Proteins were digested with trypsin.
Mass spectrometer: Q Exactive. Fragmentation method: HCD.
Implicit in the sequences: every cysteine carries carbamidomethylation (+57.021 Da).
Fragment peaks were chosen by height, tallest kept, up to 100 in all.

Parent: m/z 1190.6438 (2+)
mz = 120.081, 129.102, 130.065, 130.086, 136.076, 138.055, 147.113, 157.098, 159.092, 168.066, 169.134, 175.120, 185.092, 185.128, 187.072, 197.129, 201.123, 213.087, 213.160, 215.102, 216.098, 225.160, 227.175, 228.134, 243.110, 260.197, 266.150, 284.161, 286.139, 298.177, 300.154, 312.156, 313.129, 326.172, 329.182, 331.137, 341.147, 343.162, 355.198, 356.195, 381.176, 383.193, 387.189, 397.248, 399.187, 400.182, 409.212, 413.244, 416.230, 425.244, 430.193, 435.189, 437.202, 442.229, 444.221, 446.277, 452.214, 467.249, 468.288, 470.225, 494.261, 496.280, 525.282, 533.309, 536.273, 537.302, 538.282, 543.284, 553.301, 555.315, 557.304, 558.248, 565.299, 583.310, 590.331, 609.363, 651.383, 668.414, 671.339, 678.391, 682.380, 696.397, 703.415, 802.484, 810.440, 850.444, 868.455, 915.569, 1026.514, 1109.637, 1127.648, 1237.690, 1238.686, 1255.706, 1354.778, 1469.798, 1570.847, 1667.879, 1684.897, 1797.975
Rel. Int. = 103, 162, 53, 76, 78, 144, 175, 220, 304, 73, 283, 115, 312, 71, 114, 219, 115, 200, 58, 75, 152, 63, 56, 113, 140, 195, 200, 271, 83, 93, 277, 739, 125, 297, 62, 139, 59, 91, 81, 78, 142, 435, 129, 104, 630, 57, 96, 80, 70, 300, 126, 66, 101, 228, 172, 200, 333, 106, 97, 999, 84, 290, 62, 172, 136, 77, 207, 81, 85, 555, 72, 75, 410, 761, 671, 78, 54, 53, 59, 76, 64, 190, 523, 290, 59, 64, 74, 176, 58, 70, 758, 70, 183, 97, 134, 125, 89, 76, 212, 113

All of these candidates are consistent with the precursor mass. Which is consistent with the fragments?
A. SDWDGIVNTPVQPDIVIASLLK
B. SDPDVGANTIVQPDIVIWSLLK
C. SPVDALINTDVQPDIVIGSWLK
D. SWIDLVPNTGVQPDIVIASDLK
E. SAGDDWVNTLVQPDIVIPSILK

Answer: C
Matched b and y ion counts: 2 for A, 2 for B, 23 for C, 4 for D and 3 for E.

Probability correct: 99%
What each peak is: 129.102 is y1-18, 130.086 is y1-17, 147.113 is y1, 157.098 is a2, 159.092 is imm(W), 169.134 is PV-28 internal, 185.092 is b2, 185.128 is AL internal, 187.072 is DA internal, 197.129 is PV internal, 213.087 is PD internal, 213.160 is IV internal, 215.102 is VD internal, 216.098 is NT internal, 227.175 is LI internal, 228.134 is IN internal, 260.197 is y2, 266.150 is b3-18, 284.161 is b3, 286.139 is VDA internal, 300.154 is DAL internal, 312.156 is PVD internal, 326.172 is PDI internal, 329.182 is INT internal, 341.147 is QPD internal, 343.162 is DVQ internal, 381.176 is b4-18, 383.193 is PVDA internal, 399.187 is b4, 430.193 is NTDV internal, 442.229 is a5, 446.277 is y3, 452.214 is b5-18, 470.225 is b5, 496.280 is PVDAL internal, 533.309 is y4, 555.315 is a6, 565.299 is b6-18, 583.310 is b6, 590.331 is y5, 609.363 is PVDALI internal, 696.397 is b7, 703.415 is y6, 802.484 is y7, 810.440 is b8, 915.569 is y8, 1026.514 is b10, 1109.637 is y10-18, 1127.648 is y10, 1237.690 is y11-18, 1238.686 is y11-17, 1255.706 is y11, 1354.778 is y12, 1469.798 is y13, 1570.847 is y14, 1667.879 is y15-17, 1684.897 is y15, 1797.975 is y16